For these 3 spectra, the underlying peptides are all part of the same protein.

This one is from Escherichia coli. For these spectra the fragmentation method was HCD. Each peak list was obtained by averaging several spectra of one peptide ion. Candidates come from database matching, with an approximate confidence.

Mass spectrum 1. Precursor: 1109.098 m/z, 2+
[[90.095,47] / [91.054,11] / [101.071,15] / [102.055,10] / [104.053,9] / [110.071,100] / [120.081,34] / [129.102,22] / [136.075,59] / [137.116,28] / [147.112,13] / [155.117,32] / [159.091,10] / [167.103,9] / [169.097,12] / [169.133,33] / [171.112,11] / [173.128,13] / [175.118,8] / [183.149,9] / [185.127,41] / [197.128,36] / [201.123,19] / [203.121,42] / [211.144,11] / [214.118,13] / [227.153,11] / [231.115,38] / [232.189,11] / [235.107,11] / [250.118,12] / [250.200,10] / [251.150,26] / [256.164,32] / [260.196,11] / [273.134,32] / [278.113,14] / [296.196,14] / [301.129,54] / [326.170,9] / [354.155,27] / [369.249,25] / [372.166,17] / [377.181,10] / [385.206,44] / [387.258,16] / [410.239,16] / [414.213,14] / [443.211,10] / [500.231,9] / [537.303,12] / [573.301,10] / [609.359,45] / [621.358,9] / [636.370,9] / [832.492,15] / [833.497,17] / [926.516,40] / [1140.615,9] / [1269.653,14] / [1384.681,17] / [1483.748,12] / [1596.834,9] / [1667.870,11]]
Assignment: K(+8)LHYALVDEVDSILIDEAR(+10)
Confidence: 0.99
Runners-up: n/a
Peak annotations:
[[90.095,47] [?] / [91.054,11] [?] / [101.071,15] [?] / [102.055,10] [imm(E)] / [104.053,9] [?] / [110.071,100] [imm(H)] / [120.081,34] [?] / [129.102,22] [?] / [136.075,59] [imm(Y)] / [137.116,28] [?] / [147.112,13] [?] / [155.117,32] [?] / [159.091,10] [?] / [167.103,9] [?] / [169.097,12] [?] / [169.133,33] [?] / [171.112,11] [?] / [173.128,13] [?] / [175.118,8] [?] / [183.149,9] [?] / [185.127,41] [y1] / [197.128,36] [?] / [201.123,19] [?] / [203.121,42] [?] / [211.144,11] [?] / [214.118,13] [?] / [227.153,11] [?] / [231.115,38] [?] / [232.189,11] [b2-H2O] / [235.107,11] [?] / [250.118,12] [?] / [250.200,10] [b2] / [251.150,26] [?] / [256.164,32] [y2] / [260.196,11] [?] / [273.134,32] [?] / [278.113,14] [?] / [296.196,14] [?] / [301.129,54] [?] / [326.170,9] [?] / [354.155,27] [?] / [369.249,25] [b3-H2O] / [372.166,17] [int HYA] / [377.181,10] [?] / [385.206,44] [y3] / [387.258,16] [b3] / [410.239,16] [?] / [414.213,14] [int LHY] / [443.211,10] [int VDEV] / [500.231,9] [y4] / [537.303,12] [?] / [573.301,10] [?] / [609.359,45] [?] / [621.358,9] [b5] / [636.370,9] [?] / [832.492,15] [?] / [833.497,17] [?] / [926.516,40] [y8] / [1140.615,9] [y10] / [1269.653,14] [y11] / [1384.681,17] [y12] / [1483.748,12] [y13] / [1596.834,9] [y14] / [1667.870,11] [y15]]

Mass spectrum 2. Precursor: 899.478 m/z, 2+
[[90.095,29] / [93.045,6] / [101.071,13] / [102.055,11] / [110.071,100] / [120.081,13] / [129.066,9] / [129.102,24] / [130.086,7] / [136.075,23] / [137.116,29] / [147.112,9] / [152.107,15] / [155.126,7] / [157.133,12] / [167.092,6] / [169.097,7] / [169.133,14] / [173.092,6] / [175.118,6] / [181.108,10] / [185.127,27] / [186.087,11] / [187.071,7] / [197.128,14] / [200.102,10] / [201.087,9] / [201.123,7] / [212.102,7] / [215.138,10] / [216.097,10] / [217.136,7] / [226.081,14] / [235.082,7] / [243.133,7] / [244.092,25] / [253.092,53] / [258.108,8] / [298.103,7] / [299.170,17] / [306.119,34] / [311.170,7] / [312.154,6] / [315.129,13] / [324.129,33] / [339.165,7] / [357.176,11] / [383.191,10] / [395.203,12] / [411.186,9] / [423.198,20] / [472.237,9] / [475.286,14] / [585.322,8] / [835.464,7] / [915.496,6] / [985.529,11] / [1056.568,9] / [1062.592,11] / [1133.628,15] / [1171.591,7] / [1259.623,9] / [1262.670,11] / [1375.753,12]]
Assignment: HDAVLEAGGLHIIGTER(+10)
Confidence: 0.99
Runners-up: n/a
Peak annotations:
[[90.095,29] [?] / [93.045,6] [?] / [101.071,13] [?] / [102.055,11] [imm(E)] / [110.071,100] [imm(H)] / [120.081,13] [?] / [129.066,9] [?] / [129.102,24] [?] / [130.086,7] [?] / [136.075,23] [?] / [137.116,29] [?] / [147.112,9] [?] / [152.107,15] [?] / [155.126,7] [?] / [157.133,12] [?] / [167.092,6] [?] / [169.097,7] [?] / [169.133,14] [?] / [173.092,6] [?] / [175.118,6] [?] / [181.108,10] [?] / [185.127,27] [y1] / [186.087,11] [int AGG] / [187.071,7] [?] / [197.128,14] [?] / [200.102,10] [?] / [201.087,9] [?] / [201.123,7] [?] / [212.102,7] [?] / [215.138,10] [?] / [216.097,10] [?] / [217.136,7] [?] / [226.081,14] [?] / [235.082,7] [b2-H2O] / [243.133,7] [?] / [244.092,25] [?] / [253.092,53] [b2] / [258.108,8] [int EAG] / [298.103,7] [?] / [299.170,17] [int AGGL] / [306.119,34] [b3-H2O] / [311.170,7] [?] / [312.154,6] [?] / [315.129,13] [int EAGG] / [324.129,33] [b3] / [339.165,7] [?] / [357.176,11] [?] / [383.191,10] [?] / [395.203,12] [a4] / [411.186,9] [?] / [423.198,20] [b4] / [472.237,9] [y4] / [475.286,14] [?] / [585.322,8] [y5] / [835.464,7] [y7] / [915.496,6] [?] / [985.529,11] [?] / [1056.568,9] [?] / [1062.592,11] [y10] / [1133.628,15] [y11] / [1171.591,7] [?] / [1259.623,9] [?] / [1262.670,11] [y12] / [1375.753,12] [y13]]

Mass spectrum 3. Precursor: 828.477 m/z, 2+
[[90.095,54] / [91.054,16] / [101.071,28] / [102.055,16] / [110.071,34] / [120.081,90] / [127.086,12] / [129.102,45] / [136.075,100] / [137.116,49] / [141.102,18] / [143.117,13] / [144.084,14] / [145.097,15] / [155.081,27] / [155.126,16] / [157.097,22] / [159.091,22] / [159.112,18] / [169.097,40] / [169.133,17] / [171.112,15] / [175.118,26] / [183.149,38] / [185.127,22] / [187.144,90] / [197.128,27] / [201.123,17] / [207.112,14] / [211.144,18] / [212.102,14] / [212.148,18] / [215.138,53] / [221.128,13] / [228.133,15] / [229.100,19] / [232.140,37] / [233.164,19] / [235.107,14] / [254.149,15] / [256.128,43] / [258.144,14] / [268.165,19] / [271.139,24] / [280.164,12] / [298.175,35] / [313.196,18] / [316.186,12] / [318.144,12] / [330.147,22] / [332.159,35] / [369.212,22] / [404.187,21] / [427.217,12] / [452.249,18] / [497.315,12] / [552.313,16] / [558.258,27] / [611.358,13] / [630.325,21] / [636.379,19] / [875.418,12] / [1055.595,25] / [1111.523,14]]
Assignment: TLTATLPAYLNALTGK(+8)
Confidence: 0.99
Runners-up: n/a
Peak annotations:
[[90.095,54] [?] / [91.054,16] [?] / [101.071,28] [?] / [102.055,16] [?] / [110.071,34] [?] / [120.081,90] [?] / [127.086,12] [?] / [129.102,45] [?] / [136.075,100] [imm(Y)] / [137.116,49] [y1-H2O] / [141.102,18] [?] / [143.117,13] [?] / [144.084,14] [?] / [145.097,15] [?] / [155.081,27] [?] / [155.126,16] [y1] / [157.097,22] [?] / [159.091,22] [?] / [159.112,18] [?] / [169.097,40] [?] / [169.133,17] [?] / [171.112,15] [?] / [175.118,26] [?] / [183.149,38] [?] / [185.127,22] [?] / [187.144,90] [a2] / [197.128,27] [b2-H2O] / [201.123,17] [?] / [207.112,14] [?] / [211.144,18] [?] / [212.102,14] [?] / [212.148,18] [y2] / [215.138,53] [b2] / [221.128,13] [?] / [228.133,15] [?] / [229.100,19] [?] / [232.140,37] [?] / [233.164,19] [?] / [235.107,14] [?] / [254.149,15] [?] / [256.128,43] [?] / [258.144,14] [?] / [268.165,19] [?] / [271.139,24] [?] / [280.164,12] [?] / [298.175,35] [b3-H2O] / [313.196,18] [y3] / [316.186,12] [b3] / [318.144,12] [?] / [330.147,22] [?] / [332.159,35] [int PAY] / [369.212,22] [b4-H2O] / [404.187,21] [?] / [427.217,12] [?] / [452.249,18] [?] / [497.315,12] [y5] / [552.313,16] [?] / [558.258,27] [?] / [611.358,13] [y6] / [630.325,21] [int PAYLNA] / [636.379,19] [?] / [875.418,12] [?] / [1055.595,25] [y10] / [1111.523,14] [?]]

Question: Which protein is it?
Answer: Protein translocase subunit SecA (secA, P10408).

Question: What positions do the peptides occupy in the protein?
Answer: TLTATLPAYLNALTGK (109-124), KLHYALVDEVDSILIDEAR (202-220), HDAVLEAGGLHIIGTER (545-561).

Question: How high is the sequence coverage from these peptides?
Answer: Sequence coverage is 6% (52 of 901 residues).